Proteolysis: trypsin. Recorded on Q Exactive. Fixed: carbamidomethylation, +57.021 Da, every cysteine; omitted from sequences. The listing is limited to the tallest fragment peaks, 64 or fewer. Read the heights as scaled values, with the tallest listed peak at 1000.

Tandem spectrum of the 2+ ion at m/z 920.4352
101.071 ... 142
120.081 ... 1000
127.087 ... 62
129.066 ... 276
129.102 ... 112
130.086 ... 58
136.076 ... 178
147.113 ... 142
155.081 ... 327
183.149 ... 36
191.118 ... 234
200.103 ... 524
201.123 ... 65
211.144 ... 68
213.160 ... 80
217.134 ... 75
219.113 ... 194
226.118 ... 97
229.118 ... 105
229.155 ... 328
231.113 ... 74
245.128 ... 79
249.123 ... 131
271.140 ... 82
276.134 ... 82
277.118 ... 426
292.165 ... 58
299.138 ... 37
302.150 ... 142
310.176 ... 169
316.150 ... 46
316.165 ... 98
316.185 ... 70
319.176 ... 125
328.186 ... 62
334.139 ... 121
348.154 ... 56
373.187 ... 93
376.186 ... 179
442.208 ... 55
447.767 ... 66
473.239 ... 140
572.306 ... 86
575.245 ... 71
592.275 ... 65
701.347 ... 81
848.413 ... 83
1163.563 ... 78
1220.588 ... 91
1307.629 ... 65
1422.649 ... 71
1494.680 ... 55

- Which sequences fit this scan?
  GAAFADSGPFAFEVYYK, probability 98%

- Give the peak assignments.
  - Imm-F, 120.081
- b3, 200.103
- int(FE), 277.118
- int(GP), 155.081
- b2, 129.066
- int(AF-CO), 191.118
- int(AF), 219.113
- int(FEV), 376.186
- Imm-Y, 136.076
- y2, 310.176
- int(GPF), 302.150
- y1, 147.113
- a2, 101.071
- y3, 473.239
- int(FE-CO), 249.123
- int(FAD), 334.139
- y1-H2O, 129.102
- int(EV), 229.118
- int(PFA), 316.165
- int(GPFA), 373.187
- y10, 1220.588
- y4, 572.306
- y6, 848.413
- y5, 701.347
- int(PF), 245.128
- y9, 1163.563
- int(PF-CO), 217.134
- y12, 1422.649
- y11, 1307.629
- int(EV-CO), 201.123
- int(PFAFE), 592.275
- int(GP-CO), 127.087
- y1-NH3, 130.086
- y2-H2O, 292.165
- int(AFE), 348.154

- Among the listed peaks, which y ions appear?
  y1, y2, y3, y4, y5, y6, y9, y10, y11 and y12.

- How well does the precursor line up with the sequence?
  That is an error of +2.3 ppm, since the calculated m/z is 920.4331.